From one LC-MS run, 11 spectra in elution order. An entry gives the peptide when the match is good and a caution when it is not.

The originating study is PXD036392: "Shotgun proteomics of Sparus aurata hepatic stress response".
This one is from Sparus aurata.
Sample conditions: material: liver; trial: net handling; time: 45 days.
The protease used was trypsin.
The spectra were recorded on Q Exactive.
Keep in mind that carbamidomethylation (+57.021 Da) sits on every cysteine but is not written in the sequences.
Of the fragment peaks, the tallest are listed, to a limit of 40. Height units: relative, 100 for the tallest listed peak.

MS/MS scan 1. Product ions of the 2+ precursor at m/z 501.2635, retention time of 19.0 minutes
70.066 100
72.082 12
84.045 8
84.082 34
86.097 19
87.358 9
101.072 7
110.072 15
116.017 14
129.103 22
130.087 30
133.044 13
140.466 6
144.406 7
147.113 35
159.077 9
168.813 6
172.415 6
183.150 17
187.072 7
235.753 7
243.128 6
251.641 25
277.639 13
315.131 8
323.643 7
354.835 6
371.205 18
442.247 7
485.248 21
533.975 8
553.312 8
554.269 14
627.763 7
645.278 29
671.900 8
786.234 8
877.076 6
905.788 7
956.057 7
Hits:
  RVDNCPIK (confidence 55%)
  another sequence or form (confidence 45%)
Fragment assignments: 147.113 is y1, 371.205 is b3, 485.248 is b4, 243.128 is b4^2, 645.278 is b5, 129.103 is y1-H2O, 130.087 is y1-NH3, 70.066 is immonium P, 72.082 is immonium V, 84.082 is immonium K-NH3, 86.097 is immonium L/I, 133.044 is immonium C(cam)

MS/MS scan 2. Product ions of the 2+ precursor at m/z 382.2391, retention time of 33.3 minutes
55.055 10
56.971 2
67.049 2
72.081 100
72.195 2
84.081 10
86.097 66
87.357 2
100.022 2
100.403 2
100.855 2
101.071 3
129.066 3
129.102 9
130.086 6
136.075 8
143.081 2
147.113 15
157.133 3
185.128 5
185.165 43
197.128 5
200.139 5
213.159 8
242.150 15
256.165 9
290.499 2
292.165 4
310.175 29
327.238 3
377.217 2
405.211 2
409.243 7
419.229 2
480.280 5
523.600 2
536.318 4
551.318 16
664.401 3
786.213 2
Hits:
  VLAAVYK (confidence 95%)
Bonds covered: 6 of 6
Fragment assignments: 147.113 is y1, 310.175 is y2, 409.243 is y3, 480.280 is y4, 551.318 is y5, 664.401 is y6, 213.159 is b2, 129.102 is y1-H2O, 130.086 is y1-NH3, 292.165 is y2-H2O, 185.165 is a2, 143.081 is int(AA), 157.133 is int(LA-CO), 185.128 is int(LA), 242.150 is int(AAV), 256.165 is int(LAA), 405.211 is int(AAVY), 72.081 is immonium V, 84.081 is immonium K-NH3, 86.097 is immonium L/I, 136.075 is immonium Y

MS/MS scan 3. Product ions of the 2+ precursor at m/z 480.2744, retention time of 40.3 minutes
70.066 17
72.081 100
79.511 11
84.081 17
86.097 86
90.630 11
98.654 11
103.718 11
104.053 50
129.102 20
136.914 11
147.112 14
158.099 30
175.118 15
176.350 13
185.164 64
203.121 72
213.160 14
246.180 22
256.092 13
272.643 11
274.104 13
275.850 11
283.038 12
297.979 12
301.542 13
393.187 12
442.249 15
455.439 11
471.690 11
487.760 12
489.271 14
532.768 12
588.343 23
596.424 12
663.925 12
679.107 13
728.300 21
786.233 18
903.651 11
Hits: unassigned

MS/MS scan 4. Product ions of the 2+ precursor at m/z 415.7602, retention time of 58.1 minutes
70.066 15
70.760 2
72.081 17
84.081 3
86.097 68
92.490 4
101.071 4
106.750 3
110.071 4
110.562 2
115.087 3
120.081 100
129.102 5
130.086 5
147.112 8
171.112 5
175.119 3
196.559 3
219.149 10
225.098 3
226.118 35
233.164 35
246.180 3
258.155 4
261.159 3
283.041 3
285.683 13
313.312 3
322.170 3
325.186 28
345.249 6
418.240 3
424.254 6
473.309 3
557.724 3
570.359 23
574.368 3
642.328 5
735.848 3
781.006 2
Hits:
  LFPQVVK (confidence 80%)
  another sequence or form (confidence 20%)
Fragment assignments: 147.112 is y1, 246.180 is y2, 345.249 is y3, 473.309 is y4, 570.359 is y5, 285.683 is y5^2, 261.159 is b2, 129.102 is y1-H2O, 130.086 is y1-NH3, 233.164 is a2, 226.118 is int(PQ), 325.186 is int(PQV), 424.254 is int(PQVV), 70.066 is immonium P, 72.081 is immonium V, 84.081 is immonium K-NH3, 86.097 is immonium L/I, 101.071 is immonium Q, 120.081 is immonium F

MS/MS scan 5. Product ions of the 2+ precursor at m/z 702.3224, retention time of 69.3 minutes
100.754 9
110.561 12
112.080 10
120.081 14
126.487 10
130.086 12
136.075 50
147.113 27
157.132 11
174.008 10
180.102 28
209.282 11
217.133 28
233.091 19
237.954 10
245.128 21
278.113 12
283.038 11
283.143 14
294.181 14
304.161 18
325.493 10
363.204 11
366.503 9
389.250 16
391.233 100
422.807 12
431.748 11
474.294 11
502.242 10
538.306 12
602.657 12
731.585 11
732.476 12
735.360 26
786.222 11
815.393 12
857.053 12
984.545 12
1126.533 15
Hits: unassigned

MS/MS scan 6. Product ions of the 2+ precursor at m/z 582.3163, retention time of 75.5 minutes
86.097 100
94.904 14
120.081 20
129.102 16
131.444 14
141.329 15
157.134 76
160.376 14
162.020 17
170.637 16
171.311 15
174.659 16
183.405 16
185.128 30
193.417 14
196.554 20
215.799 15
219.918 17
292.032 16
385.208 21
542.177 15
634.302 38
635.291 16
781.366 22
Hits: no peptide assigned

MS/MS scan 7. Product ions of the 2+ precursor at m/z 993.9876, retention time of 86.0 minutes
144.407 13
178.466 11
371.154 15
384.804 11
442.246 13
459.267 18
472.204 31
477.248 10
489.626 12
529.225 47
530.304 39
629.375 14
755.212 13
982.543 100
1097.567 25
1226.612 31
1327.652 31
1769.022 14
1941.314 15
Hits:
  LQDDGKDLQQCRVQQR (confidence 45%)
  another sequence or form (confidence 55%)
Fragment assignments: 530.304 is y4, 472.204 is b4, 529.225 is b5

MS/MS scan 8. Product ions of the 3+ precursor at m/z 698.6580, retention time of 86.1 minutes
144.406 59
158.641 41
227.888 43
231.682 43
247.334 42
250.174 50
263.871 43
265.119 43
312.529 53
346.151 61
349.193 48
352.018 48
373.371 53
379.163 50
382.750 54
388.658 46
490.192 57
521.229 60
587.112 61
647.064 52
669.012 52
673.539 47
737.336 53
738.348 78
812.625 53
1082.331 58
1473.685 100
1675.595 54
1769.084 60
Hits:
  QSYELPGVTFHQGDLCDK (confidence 60%)
  another sequence or form (confidence 40%)
Fragment assignments: 1473.685 is y13, 737.336 is y13^2, 379.163 is b3, 490.192 is b4-H2O

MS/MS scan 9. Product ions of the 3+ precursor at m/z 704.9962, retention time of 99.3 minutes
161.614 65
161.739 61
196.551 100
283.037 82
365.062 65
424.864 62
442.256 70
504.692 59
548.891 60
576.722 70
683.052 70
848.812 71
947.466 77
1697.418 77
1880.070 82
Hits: no confident match

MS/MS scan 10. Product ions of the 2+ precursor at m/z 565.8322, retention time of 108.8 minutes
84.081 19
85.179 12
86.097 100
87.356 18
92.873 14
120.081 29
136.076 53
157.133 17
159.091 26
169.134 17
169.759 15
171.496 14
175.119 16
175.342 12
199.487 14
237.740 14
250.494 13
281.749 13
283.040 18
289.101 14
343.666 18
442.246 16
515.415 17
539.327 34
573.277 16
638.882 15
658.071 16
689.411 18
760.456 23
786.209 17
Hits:
  AIWASLLTQK (confidence 40%)
  another sequence or form (confidence 60%)
Fragment assignments: 689.411 is y6, 760.456 is y7, 442.246 is b4, 157.133 is a2, 84.081 is immonium K-NH3, 86.097 is immonium L/I, 159.091 is immonium W

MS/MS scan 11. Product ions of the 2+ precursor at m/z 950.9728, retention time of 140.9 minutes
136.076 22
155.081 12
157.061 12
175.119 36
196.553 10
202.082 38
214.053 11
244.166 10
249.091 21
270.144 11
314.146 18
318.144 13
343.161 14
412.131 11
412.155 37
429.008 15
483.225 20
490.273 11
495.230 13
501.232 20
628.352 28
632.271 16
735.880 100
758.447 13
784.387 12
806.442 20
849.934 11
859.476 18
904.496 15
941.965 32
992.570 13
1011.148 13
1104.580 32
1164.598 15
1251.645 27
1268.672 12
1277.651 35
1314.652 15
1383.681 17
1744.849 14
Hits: unidentified